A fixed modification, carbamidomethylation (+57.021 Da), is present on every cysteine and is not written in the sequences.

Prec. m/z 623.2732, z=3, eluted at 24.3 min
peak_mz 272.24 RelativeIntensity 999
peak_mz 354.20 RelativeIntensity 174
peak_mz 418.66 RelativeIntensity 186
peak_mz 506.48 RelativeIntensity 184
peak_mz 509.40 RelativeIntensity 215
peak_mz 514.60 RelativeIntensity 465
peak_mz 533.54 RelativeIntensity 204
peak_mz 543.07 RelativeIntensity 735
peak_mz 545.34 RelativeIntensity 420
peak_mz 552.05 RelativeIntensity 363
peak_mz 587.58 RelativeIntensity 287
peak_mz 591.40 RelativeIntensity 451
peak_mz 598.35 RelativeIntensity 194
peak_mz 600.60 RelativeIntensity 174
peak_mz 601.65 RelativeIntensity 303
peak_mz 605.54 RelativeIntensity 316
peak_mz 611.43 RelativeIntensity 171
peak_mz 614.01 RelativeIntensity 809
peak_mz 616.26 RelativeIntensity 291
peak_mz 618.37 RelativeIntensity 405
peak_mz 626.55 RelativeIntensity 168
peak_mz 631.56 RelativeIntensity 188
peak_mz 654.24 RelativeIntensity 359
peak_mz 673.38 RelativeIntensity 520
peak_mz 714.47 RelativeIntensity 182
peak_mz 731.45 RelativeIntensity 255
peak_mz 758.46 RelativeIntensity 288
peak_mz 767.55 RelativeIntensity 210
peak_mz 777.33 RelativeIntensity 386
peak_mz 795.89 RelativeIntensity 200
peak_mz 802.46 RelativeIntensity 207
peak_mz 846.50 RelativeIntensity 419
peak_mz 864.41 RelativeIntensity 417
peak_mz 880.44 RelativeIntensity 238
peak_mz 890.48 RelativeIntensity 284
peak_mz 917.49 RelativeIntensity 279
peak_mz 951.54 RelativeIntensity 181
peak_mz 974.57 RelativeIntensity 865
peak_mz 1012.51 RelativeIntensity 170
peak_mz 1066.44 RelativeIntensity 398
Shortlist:
1. TGN(deam)GAHDPLSDEGATGDPR [80%]
Fragment annotation: {"y2": 272.24, "y5": 545.34, "y6": 616.26, "y7": 673.38, "y8": 802.46, "y9": 917.49, "b7": 654.24, "b9": 864.41, "b10": 951.54, "b11": 1066.44, "b12++ or y6-H2O": 598.35}

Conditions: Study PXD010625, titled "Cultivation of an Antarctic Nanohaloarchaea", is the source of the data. Recorded for this sample: run type: fraction series; organism: Candidatus Nanohaloarchaeum antarcticus with Halorubrum lacusprofundi (enrichment co-culture); material: cells (whole cell protein extract); extract: SDS-PAGE gel slice, in-gel trypsin digest; fraction: gel slice below 52 kDa. The protein sample was treated with trypsin for digestion. Run on Orbitrap Fusion Lumos. Expect fragment mass errors of up to 0.5 m/z.